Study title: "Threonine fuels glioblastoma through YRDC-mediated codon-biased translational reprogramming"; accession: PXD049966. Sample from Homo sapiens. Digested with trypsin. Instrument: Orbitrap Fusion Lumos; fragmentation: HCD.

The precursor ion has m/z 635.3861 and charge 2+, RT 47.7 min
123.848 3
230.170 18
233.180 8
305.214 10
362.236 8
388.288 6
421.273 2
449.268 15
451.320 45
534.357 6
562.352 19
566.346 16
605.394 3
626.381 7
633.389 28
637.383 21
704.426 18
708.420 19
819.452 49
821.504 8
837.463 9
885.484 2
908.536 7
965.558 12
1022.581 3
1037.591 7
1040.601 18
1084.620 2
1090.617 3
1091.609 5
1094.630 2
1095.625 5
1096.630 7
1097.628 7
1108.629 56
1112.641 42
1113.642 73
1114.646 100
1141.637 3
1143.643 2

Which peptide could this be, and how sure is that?
[+304.2071]-GSLAADK[+304.2071]
ID confidence: 0.99

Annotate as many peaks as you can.
451.320: y1 | 566.346: y2 | 637.383: y3 | 708.420: y4 | 821.504: y5 | 908.536: y6 | 362.236: b1 | 449.268: b2 | 562.352: b3 | 633.389: b4 | 704.426: b5 | 819.452: b6 | 421.273: a2 | 534.357: a3 | 605.394: a4 | 626.381: precursor-H2O++ | 305.214: intact tag

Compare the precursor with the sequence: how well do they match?
The error is -0.7 ppm, given a calculated m/z of 635.3865.

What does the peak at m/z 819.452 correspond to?
What appears at m/z 819.452 is b6, namely the first 6 residues (GSLAAD), charge 1+.

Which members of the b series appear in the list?
b1, b2, b3, b4, b5 and b6.

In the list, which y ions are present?
y1, y2, y3, y4, y5 and y6.